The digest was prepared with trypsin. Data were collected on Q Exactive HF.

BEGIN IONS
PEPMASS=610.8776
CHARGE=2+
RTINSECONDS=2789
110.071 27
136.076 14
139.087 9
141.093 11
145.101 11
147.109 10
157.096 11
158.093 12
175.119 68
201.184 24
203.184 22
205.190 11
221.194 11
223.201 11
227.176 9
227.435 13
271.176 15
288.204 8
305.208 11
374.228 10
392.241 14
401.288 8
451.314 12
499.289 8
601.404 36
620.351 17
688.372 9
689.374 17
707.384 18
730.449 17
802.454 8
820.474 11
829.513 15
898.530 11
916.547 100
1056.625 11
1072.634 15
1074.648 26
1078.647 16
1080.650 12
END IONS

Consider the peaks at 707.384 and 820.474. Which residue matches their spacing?
Subtraction gives 113.090, which matches the residue mass of leucine or isoleucine (L/I) (113.084).

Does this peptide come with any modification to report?
Yes, the peptide has an iTRAQ 8-plex tag on the N-terminus.

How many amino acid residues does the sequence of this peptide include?
Number of residues: 8.

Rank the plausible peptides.
[+304.2054]-SVESLLLR [0.99]

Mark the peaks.
m/z 175.119: y(1)
m/z 288.204: y(2)
m/z 401.288: y(3)
m/z 601.404: y(5)
m/z 730.449: y(6)
m/z 829.513: y(7)
m/z 392.241: b(1)
m/z 620.351: b(3)
m/z 707.384: b(4)
m/z 820.474: b(5)
m/z 158.093: y(1)-NH3
m/z 271.176: y(2)-NH3
m/z 689.374: b(4)-H2O
m/z 802.454: b(5)-H2O